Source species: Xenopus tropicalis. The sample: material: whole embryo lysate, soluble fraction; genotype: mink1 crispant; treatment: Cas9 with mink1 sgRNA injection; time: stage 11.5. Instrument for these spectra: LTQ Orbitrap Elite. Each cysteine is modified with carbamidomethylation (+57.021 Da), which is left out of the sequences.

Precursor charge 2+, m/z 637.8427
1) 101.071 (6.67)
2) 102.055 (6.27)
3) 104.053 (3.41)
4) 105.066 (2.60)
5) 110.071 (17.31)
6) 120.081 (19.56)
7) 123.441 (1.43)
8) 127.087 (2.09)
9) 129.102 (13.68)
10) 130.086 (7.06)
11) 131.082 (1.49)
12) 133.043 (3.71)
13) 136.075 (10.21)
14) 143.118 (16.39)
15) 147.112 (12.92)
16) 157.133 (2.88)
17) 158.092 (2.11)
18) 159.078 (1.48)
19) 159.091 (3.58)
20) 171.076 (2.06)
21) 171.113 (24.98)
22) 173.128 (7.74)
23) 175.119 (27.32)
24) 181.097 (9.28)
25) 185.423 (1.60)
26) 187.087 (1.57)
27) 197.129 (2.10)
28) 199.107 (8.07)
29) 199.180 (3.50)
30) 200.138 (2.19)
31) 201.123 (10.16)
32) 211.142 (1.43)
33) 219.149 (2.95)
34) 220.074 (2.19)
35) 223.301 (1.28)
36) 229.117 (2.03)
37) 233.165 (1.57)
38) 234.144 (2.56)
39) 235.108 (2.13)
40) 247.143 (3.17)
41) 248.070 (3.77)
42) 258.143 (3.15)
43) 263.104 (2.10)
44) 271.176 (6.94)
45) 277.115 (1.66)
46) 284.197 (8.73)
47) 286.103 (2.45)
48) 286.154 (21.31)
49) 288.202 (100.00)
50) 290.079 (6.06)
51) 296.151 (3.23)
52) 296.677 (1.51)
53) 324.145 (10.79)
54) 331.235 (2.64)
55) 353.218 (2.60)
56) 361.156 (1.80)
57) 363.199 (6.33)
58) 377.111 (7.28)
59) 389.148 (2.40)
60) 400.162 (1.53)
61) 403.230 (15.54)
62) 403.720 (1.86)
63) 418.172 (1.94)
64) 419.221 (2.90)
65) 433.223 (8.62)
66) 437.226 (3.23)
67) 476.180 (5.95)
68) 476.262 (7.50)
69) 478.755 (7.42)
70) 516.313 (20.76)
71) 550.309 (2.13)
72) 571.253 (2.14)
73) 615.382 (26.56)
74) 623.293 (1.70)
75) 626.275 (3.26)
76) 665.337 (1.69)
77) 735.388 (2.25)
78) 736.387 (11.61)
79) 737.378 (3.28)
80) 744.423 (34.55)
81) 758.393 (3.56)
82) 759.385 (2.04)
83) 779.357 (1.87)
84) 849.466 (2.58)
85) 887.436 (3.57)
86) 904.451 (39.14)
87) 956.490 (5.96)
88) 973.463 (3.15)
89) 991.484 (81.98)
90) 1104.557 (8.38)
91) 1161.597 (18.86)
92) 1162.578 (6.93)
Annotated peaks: y1 +R 175.119, y2 +L 288.202, y3 +D 403.230, y4 +I 516.313, y5 +V 615.382, y6 +E 744.423, y7 +C 904.451, y8 +S 991.484, y10 +GL 1161.597, b2 +LG 171.113, b3 +L 284.197, y1-NH3 158.092, y2-NH3 271.176, y7-NH3 887.436, b4-H2O 353.218, a2 143.118, internal-LS-CO 173.128, internal-LS 201.123, internal-SC-CO 220.074, internal-EV 229.117, internal-SC 248.070, internal-GLS 258.143, internal-CE 290.079, internal-LSC 361.156, internal-SCE 377.111, internal-CEV 389.148, internal-GLSC 418.172, internal-SCEV 476.180, imm(E) 102.055, imm(C(cam)) 133.043
Possible sequences: {"LGLSCEVIDLR": "high, 99%"}
Mods: only the fixed ones; Chemical formula: C54H95N15O18S; Error: +0.6 ppm; Matched intensity: 62%; Precursor neutral mass: 1273.671 Da